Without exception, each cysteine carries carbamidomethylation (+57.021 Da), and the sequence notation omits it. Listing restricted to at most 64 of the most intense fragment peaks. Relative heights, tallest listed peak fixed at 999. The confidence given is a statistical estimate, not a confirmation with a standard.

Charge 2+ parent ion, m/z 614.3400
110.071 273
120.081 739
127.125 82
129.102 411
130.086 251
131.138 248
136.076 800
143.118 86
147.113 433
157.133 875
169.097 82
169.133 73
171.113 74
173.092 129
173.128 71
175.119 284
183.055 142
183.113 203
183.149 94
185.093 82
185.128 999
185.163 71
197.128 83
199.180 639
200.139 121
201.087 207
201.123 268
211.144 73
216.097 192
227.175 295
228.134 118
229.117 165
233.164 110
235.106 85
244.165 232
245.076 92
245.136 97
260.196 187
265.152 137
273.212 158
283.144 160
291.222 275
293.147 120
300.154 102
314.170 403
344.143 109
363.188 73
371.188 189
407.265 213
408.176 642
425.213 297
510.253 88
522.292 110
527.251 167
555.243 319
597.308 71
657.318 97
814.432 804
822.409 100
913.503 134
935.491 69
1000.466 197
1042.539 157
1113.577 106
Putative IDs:
1. LDNHLLDFIK, probability 0.98
Formula: C57H90N14O16
Calculated mass: 1226.6659 Da
Error: -0.4 ppm
Bond coverage: 5 of 9
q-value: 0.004
Precursor neutral mass: 1226.665 Da
Peaks accounted for: immonium H 110.071, immonium F 120.081, y1-H2O+ 129.102, y1-NH3+ 130.086, y1+ 147.113, a2+ 201.123, b2+ 229.117, y2+ 260.196, y3+ 407.265, y4+ 522.292

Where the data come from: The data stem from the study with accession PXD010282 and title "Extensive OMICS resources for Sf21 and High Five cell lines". Species in the dataset: Spodoptera frugiperda and Trichoplusia ni. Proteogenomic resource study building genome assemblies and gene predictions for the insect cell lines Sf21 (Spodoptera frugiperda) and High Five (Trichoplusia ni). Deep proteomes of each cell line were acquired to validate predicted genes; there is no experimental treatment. Sample details: strain: Sf21; material: cells; extract: tryptic peptides, high pH reversed-phase prefractionated; method: MaxQuant Andromeda peak list, HCD FTMS. The protease here was trypsin. Multiply charged fragments may be listed at their singly charged m/z, since the data were charge-deconvoluted.